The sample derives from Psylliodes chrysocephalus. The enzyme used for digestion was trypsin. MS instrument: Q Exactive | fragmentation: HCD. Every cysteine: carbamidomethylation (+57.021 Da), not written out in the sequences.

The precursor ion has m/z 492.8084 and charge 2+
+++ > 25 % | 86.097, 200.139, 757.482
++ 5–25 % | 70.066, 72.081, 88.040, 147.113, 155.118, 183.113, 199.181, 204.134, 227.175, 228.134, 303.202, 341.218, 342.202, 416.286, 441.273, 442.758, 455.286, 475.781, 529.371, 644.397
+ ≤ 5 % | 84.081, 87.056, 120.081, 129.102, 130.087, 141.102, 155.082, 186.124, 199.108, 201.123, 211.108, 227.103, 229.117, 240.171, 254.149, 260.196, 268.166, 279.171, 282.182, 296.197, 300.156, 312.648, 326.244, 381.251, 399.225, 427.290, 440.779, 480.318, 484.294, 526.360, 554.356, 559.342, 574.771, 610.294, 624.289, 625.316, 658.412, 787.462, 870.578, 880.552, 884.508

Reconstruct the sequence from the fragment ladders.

A neutral mass of 983.602 Da follows from the precursor at m/z 492.8084 with charge 2+.

The y-ion series, read from the C-terminus, with a start of 19.018 (water plus a proton):
y1 147.113: +128.095 = K
y2 204.134: +57.021 = G
y3 303.202: +99.068 = V
y4 416.286: +113.084 = L/I
y5 529.371: +113.085 = L/I
y6 644.397: +115.026 = D
y7 757.482: +113.085 = L/I
From the final y ion to the full peptide (MH+): 227.13 = a gap (could be A + R, or L/I + N, or Q + V, in either order)

b ions read from the N-terminal end; the starting point is a proton (1.007):
b2 228.134: +227.127 = a gap (could be A + R, or L/I + N, or Q + V, in either order)
b3 341.218: +113.084 = L/I

These singly charged ions give only part of the sequence: (227.127 Da)LDLLVGK. L stands for leucine or isoleucine, which have the same mass.

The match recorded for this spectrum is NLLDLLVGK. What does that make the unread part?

- NL: calculated 227.127, observed 227.127
Peptide mass: 983.602 Da (calculated).

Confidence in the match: 99%
Annotation: 147.113: y1; 204.134: y2; 303.202: y3; 416.286: y4; 529.371: y5; 644.397: y6; 757.482: y7; 228.134: b2; 341.218: b3; 129.102: y1-H2O; 130.087: y1-NH3; 186.124: y2-H2O; 211.108: b2-NH3; 87.056: a1; 200.139: a2; 484.294: precursor-NH3++; 199.181: internal LL-CO; 201.123: internal LD-CO; 227.175: internal LL; 229.117: internal LD; 326.244: internal LLV; 342.202: internal LLD; 441.273: internal DLLV; 455.286: internal LLDL; 72.081: immonium V; 84.081: immonium K-NH3; 86.097: immonium L/I; 88.040: immonium D